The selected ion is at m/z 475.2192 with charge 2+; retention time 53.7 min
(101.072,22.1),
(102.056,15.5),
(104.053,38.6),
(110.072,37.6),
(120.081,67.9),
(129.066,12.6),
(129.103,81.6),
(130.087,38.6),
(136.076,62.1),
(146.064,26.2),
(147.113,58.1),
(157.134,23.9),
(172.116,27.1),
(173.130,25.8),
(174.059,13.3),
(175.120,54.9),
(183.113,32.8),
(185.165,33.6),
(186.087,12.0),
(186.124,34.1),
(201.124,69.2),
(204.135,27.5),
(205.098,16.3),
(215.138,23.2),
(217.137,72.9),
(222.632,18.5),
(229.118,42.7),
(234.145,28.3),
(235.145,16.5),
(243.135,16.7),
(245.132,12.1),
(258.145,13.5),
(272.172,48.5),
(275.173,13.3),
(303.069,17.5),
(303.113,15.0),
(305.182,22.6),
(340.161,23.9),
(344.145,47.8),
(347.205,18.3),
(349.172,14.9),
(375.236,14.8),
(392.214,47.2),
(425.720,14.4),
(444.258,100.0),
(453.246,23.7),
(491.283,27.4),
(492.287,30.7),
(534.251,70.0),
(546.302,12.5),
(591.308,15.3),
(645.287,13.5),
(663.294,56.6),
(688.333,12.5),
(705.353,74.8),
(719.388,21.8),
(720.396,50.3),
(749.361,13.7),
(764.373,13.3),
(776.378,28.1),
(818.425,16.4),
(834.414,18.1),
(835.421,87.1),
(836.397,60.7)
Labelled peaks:
- immonium E, 102.056
- immonium M, 104.053
- y1-H2O, 129.103
- y1-NH3, 130.087
- a1, 146.064
- y1, 147.113
- b1, 174.059
- y5, 534.251
- y6-H2O, 645.287
- y6, 663.294
- y7, 776.378
First choice: (ac)-MIEESGNK (firm, 98%)
Mods: acetylation on the N-terminus | Calculated mass: 948.4222 Da | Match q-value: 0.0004 | Source protein: Dystrobrevin beta (DTNB, O60941) | Location: 1-8 | Organism: Homo sapiens | Neutral mass: 948.424 Da
Probably mixed in: LDDLVSTGK (2+), giving y2 204.135, b2 229.118, y3 305.182, b3 344.145, y4 392.214, y5 491.283, y7 719.388

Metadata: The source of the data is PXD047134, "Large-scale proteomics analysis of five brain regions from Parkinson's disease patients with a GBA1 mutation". The sample comes from Homo sapiens. Sample details: material: brain tissue; clinical group: idiopathic Parkinson's disease. Enzymatic digestion was performed using trypsin. The mass spectrometer used was Q Exactive HF, with HCD as the fragmentation method.